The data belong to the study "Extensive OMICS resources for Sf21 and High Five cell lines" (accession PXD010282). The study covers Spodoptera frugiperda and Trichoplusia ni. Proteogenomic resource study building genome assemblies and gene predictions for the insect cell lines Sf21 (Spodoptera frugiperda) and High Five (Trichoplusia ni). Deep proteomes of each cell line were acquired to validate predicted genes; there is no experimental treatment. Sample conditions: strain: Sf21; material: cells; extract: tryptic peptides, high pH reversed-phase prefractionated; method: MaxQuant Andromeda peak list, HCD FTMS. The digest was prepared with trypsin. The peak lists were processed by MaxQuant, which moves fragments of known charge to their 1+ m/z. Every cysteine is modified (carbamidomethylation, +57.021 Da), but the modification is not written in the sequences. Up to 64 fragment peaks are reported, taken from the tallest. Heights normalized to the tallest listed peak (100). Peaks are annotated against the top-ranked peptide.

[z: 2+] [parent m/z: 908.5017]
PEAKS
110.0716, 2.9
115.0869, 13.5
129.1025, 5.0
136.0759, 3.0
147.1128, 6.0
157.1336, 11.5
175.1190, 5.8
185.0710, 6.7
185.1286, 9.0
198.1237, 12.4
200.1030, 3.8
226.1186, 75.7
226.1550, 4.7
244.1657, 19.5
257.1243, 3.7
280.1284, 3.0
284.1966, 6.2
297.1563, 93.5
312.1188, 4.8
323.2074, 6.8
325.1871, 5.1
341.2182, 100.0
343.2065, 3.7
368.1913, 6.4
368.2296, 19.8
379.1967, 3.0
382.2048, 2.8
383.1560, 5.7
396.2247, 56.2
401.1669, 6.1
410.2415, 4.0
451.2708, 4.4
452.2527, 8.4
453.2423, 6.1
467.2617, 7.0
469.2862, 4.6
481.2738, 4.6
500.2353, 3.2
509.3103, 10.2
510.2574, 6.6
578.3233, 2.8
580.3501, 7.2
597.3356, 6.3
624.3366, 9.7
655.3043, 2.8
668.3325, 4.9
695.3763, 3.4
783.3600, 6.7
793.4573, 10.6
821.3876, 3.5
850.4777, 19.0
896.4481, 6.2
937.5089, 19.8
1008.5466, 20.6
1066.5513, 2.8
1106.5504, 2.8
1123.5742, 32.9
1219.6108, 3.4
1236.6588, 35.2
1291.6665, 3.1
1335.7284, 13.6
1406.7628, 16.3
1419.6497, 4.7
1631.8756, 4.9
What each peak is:
- y1-H2O, 129.1025
- y1, 147.1128
- a2, 157.1336
- b2, 185.1286
- int(PQ-CO), 198.1237
- int(QA), 200.1030
- int(PQ), 226.1186
- y2-H2O, 226.1550
- y2, 244.1657
- int(QQ), 257.1243
- int(AVI), 284.1966
- int(PQA), 297.1563
- y3-H2O, 323.2074
- int(PVQ), 325.1871
- y3, 341.2182
- int(PQAV), 396.2247
- b4, 410.2415
- y4-NH3, 452.2527
- int(PVQQ), 453.2423
- b5, 481.2738
- int(PQAVI), 509.3103
- b6, 580.3501
- y5, 597.3356
- int(PQAVID), 624.3366
- y14-NH3++, 695.3763
- y7, 793.4573
- y8, 850.4777
- y9, 937.5089
- y10, 1008.5466
- y11-NH3, 1106.5504
- y11, 1123.5742
- y12, 1236.6588
- y13, 1335.7284
- y14, 1406.7628
- y16, 1631.8756
Interpretation: AIPQAVIDASGPVQQPPK (very strong)
Chemical formula: C81H134N22O25
Calculated monoisotopic mass: 1814.9890 Da
Backbone bonds with an ion: 13 of 17
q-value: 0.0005
Observed mass: 1814.989 Da
Order taken from the database: A1-I2, P3-Q4, P12-V13